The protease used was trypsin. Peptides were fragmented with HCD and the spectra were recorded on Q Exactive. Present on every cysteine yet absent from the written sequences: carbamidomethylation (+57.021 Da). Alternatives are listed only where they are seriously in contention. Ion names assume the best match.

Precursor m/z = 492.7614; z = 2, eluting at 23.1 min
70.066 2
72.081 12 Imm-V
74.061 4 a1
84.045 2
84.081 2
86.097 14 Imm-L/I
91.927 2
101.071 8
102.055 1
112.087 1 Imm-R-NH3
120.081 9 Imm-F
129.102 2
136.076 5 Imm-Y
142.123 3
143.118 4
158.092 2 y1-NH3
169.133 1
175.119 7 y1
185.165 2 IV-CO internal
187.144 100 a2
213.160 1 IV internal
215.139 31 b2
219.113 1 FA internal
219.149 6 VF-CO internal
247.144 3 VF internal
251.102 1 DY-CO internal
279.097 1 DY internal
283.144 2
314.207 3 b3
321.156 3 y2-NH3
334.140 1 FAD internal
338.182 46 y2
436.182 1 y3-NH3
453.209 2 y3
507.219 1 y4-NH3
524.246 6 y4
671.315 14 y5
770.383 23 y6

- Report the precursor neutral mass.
  Subtract 1.00728 from the m/z and multiply the result by 2: 983.508 Da.

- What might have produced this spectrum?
  1) TIVFADYR - high

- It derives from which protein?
  Large ribosomal subunit protein uL10 (rplJ, A3DIZ2, Acetivibrio thermocellus), residues 26 to 33.